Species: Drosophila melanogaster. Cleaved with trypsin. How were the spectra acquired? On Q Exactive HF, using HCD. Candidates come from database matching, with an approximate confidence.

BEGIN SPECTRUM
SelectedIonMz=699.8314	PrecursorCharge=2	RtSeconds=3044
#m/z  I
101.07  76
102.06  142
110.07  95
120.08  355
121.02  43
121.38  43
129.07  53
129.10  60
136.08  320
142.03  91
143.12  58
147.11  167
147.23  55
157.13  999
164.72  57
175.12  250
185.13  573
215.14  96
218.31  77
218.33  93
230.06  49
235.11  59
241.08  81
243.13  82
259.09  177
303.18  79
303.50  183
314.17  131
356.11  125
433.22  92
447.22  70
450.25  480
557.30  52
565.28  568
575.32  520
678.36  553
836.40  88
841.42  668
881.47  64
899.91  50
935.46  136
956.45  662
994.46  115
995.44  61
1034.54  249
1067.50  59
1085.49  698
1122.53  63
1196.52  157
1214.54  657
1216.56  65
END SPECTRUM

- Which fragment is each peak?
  [(175.12, "y1"), (303.18, "y2"), (450.25, "y3"), (565.28, "y4"), (678.36, "y5"), (841.42, "y6"), (956.45, "y7"), (1085.49, "y8"), (1214.54, "y9"), (185.13, "b2"), (314.17, "b3"), (433.22, "y3-NH3"), (1196.52, "y9-H2O"), (157.13, "a2"), (215.14, "LE-CO internal"), (241.08, "EE-H2O internal"), (243.13, "LE internal"), (259.09, "EE internal"), (101.07, "Imm-Q"), (102.06, "Imm-E"), (120.08, "Imm-F"), (136.08, "Imm-Y")]

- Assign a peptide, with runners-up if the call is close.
  ALEEDYLDFQR
Confidence: 99%

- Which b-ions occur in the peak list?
  b2 and b3.

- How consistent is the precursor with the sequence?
  Calculated m/z 699.8304 implies an error of +1.4 ppm.